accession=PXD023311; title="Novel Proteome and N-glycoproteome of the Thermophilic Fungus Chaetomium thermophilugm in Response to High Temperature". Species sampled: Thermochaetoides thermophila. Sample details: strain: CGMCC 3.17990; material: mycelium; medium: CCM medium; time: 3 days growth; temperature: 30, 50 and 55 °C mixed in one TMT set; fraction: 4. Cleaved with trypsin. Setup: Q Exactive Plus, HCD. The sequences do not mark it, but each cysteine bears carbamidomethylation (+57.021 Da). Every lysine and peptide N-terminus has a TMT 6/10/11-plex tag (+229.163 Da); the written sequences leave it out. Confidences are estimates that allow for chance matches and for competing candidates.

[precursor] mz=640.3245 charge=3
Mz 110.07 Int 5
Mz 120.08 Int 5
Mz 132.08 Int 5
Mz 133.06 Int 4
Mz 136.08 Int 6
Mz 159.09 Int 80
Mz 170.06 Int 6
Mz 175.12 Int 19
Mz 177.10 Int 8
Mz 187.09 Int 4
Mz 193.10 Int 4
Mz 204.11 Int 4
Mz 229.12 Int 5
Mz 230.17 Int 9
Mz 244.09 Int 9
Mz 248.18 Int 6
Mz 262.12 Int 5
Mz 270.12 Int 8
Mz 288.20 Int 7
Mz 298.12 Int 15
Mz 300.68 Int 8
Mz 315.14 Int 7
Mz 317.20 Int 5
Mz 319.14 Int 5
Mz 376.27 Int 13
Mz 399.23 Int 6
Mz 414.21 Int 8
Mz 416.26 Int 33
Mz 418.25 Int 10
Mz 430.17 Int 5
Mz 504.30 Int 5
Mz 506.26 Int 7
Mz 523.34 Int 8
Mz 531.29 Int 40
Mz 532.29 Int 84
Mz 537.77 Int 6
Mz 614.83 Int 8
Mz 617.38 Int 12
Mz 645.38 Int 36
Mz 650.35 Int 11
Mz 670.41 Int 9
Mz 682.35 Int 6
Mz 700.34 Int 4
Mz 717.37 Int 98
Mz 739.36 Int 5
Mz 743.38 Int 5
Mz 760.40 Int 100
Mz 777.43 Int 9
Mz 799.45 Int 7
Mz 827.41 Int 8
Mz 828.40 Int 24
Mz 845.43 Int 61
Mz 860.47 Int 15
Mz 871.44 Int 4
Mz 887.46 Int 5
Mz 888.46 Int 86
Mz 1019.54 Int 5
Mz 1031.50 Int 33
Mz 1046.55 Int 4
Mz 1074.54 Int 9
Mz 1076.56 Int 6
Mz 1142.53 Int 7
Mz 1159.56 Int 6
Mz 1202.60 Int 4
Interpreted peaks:
imm. W 159.09
y1 175.12
LD internal 229.12
tag ion 230.17
DQ internal 244.09
y2 288.20
QW internal 315.14
b1 317.20
y3-17 399.23
y6-18^2 414.21
y3 416.26
b2 418.25
DQW internal 430.17
a3 504.30
y4 531.29
b3 532.29
a4 617.38
b4 645.38
y5-17 700.34
y5 717.37
b5-17 743.38
b5 760.40
y6-18 827.41
y6-17 828.40
y6 845.43
a6 860.47
b6-17 871.44
b6 888.46
y7 1031.50
a7 1046.55
b7 1074.54
y8-17 1142.53
y8 1159.56
b8 1202.60
Best hit: STNLDQWQWDQLR
Certainty: high, 99%
Modified residues: only the fixed ones | Molecular formula: C82[13C]4H128N23[15N]O26 | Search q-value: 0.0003 | Source protein: ARF GTPase activator-like protein (CTHT_0038820, G0S3T9) | Species: Chaetomium thermophilum | Observed mass: 1917.952 Da